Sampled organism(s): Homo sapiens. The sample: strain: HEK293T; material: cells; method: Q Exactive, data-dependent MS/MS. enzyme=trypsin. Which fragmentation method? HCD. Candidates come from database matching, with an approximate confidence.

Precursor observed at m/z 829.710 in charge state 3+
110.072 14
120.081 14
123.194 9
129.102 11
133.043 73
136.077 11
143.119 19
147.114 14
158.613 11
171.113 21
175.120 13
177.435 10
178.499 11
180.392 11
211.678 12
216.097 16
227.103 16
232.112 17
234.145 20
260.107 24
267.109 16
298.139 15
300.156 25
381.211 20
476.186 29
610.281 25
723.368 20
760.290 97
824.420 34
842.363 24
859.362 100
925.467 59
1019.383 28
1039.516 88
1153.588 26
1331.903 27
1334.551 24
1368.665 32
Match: EHDSYQVC(+57.02)VTDLNTTLDNFSK selected as M+1
Probability: 0.90
Competing matches: nothing close
Modified residues: carbamidomethylation on C8
Chemical formula: C105H160N28O40S
Matched intensity: 73%
Cleavages seen: 14 of 20
Protein match: Nesprin-2 (SYNE2, Q8WXH0)
Position in protein: 2250-2270
Protein's organism: Homo sapiens
Observed mass: 2486.108 Da (M+1 peak)
Stretches of unproven order: E1-H2, D3-Q6, T10-D11, D17-N18
Interpreted peaks: 110.072 imm. H | 120.081 imm. F | 129.102 y1-18 | 133.043 imm. C(cam) | 136.077 imm. Y | 147.114 y1 | 216.097 internal NT | 232.112 internal VC(+57.02)-28 | 234.145 y2 | 260.107 internal VC(+57.02) | 267.109 b2 | 381.211 y3 | 610.281 y5 | 723.368 y6 | 760.290 b6 | 824.420 y7 | 859.362 b7 | 925.467 y8 | 1019.383 b8 | 1039.516 y9 | 1334.551 b11 | 1368.665 y12